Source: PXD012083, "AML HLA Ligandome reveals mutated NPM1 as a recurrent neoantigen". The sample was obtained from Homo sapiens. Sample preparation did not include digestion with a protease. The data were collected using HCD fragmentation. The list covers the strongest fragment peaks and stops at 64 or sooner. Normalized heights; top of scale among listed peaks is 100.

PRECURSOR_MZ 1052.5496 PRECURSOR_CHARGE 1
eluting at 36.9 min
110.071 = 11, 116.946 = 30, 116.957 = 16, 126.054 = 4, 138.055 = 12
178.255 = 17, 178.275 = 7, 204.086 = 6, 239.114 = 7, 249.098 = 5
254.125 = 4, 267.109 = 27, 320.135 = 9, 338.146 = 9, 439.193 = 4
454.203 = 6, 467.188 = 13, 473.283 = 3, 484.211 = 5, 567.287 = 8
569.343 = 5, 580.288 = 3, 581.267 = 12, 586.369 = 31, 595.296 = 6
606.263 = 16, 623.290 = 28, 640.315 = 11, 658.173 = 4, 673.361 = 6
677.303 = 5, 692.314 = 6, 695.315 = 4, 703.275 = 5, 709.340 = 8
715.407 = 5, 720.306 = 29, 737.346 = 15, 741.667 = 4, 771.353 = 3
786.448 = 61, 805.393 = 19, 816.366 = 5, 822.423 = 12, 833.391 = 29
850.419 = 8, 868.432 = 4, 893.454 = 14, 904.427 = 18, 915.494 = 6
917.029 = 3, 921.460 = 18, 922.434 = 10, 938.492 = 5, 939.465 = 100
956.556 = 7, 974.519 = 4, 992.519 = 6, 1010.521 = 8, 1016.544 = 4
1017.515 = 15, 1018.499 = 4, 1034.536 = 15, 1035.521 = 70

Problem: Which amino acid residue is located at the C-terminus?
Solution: Leucine or isoleucine, L/I.

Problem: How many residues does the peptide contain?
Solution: Residue count: 9.

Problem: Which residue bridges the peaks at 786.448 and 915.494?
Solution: Subtraction gives 129.046, which matches the residue mass of glutamate (E) (129.043).

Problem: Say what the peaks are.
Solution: 586.37: y5 | 715.41: y6 +E | 786.45: y7 +A | 915.49: y8 +E | 267.11: b2 +HE | 338.15: b3 +A | 467.19: b4 +E | 623.29: b5 +R | 850.42: b7 +NI | 921.46: b8 +A | 569.34: y5-17 | 606.26: b5-17 | 720.31: b6-17 | 833.39: b7-17 | 904.43: b8-17 | 239.11: a2 | 439.19: a4 | 595.30: a5 | 822.42: a7 | 1034.54: precursor-18 | 1035.52: precursor-17 | 110.07: Imm-H

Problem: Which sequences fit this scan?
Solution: HEAERNIAL - very strong

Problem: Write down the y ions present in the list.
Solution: y5, y6, y7 and y8.